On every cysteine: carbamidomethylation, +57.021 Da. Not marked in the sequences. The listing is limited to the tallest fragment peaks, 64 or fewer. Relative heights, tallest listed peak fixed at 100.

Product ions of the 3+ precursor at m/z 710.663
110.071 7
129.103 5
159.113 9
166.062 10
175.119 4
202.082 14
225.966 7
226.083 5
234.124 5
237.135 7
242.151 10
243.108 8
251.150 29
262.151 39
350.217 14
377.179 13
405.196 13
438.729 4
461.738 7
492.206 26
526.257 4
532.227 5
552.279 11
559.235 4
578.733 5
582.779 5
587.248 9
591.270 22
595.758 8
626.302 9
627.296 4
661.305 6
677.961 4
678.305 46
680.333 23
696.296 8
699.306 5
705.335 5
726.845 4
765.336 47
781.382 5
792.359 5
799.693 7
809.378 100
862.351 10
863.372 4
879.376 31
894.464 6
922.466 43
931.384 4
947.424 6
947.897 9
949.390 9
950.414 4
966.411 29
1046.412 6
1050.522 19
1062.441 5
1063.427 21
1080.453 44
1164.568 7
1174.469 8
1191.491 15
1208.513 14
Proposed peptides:
#1 IHVSDQELQNSNSSVDDSR - 99%
Modifications: none
Chemical formula: C84H136N28O37
Monoisotopic mass: 2128.9621 Da
Cleavages seen: 16 of 18
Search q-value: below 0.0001
Precursor neutral mass: 2128.967 Da
Stretches of unproven order: I1-H2, S4-D5
Interpreted peaks:
809.378	b7
765.336	y7
678.305	y6
1080.453	y10
922.466	b8
262.151	y2
879.376	y8
966.411	y9
251.150	b2
492.206	y4
680.333	b6
591.270	y5
1063.427	y10-NH3
1050.522	b9
1191.491	y11-NH3
1208.513	y11
202.082	internal NS
350.217	b3
405.196	b7 2+
377.179	y3
552.279	b5
242.151	internal LQ
862.351	y8-NH3
949.390	y9-NH3
626.302	b11 2+
243.108	internal QN
595.758	y11-H2O 2+
461.738	b8 2+
110.071	immonium H
237.135	internal HV
1164.568	b10
661.305	y12 2+
894.464	a8
532.227	y10-NH3 2+
1062.441	y10-H2O
792.359	b7-NH3
781.382	a7
582.779	b10 2+
175.119	y1
726.845	b13 2+

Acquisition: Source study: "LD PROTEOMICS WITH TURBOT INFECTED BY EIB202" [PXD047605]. Sample: Scophthalmus maximus. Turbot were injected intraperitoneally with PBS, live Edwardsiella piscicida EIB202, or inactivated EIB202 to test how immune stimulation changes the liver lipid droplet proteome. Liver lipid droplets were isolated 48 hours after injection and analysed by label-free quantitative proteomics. Recorded for this sample: material: liver lipid droplets; time: 48 hours post-injection; treatment: PBS injection (control). The proteins were cleaved with trypsin. Fragmentation was carried out by HCD, with Q Exactive HF as the instrument.